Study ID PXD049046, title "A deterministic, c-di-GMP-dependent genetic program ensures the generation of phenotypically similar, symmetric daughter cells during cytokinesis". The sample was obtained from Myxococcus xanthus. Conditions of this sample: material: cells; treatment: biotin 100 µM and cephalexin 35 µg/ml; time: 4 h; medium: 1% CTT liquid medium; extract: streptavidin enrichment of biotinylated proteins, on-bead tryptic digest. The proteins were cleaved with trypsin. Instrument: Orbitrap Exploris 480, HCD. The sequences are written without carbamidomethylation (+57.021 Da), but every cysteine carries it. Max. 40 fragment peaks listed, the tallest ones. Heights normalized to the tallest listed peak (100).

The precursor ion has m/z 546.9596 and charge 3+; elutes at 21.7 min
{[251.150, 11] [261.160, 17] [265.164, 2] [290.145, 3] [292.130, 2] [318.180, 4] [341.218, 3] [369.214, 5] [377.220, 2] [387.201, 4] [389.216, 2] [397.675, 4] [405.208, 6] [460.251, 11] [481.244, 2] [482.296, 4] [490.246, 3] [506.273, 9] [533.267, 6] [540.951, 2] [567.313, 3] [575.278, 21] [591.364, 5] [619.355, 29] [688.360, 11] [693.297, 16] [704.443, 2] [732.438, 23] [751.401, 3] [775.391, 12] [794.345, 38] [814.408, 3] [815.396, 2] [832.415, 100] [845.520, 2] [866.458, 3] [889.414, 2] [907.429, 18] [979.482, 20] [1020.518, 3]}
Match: HLPTGIIITCQTER 0.99
PTMs: only the fixed ones
Formula: C70H119N21O22S
Theoretical neutral mass: 1637.8559 Da
Error: +0.6 ppm
Matched intensity: 46%
Bonds covered: 9 of 13
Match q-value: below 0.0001
Neutral mass: 1637.857 Da
Stretches of unproven order: P3-G5, T12-R14
Fragment ions:
{[251.150, 11] [b2] [261.160, 17] [unknown] [265.164, 2] [unknown] [290.145, 3] [unknown] [292.130, 2] [unknown] [318.180, 4] [unknown] [341.218, 3] [unknown] [369.214, 5] [internal LPTG] [377.220, 2] [unknown] [387.201, 4] [y3-H2O] [389.216, 2] [unknown] [397.675, 4] [y6++] [405.208, 6] [y3] [460.251, 11] [unknown] [481.244, 2] [unknown] [482.296, 4] [internal PTGII] [490.246, 3] [unknown] [506.273, 9] [b5] [533.267, 6] [y4] [540.951, 2] [precursor-H2O+++] [567.313, 3] [unknown] [575.278, 21] [unknown] [591.364, 5] [a6] [619.355, 29] [b6] [688.360, 11] [unknown] [693.297, 16] [y5] [704.443, 2] [a7] [732.438, 23] [b7] [751.401, 3] [y13++] [775.391, 12] [unknown] [794.345, 38] [y6] [814.408, 3] [unknown] [815.396, 2] [unknown] [832.415, 100] [unknown] [845.520, 2] [b8] [866.458, 3] [unknown] [889.414, 2] [y7-H2O] [907.429, 18] [y7] [979.482, 20] [unknown] [1020.518, 3] [y8]}
Likely also present: LFGSIDAVDR/2 at m/z 546.79, with 261.160 = b2 | 290.145 = y2 | 318.180 = b3 | 389.216 = y3 | 460.251 = y4 | 575.278 = y5 | 688.360 = y6 | 775.391 = y7 | 832.415 = y8 | 979.482 = y9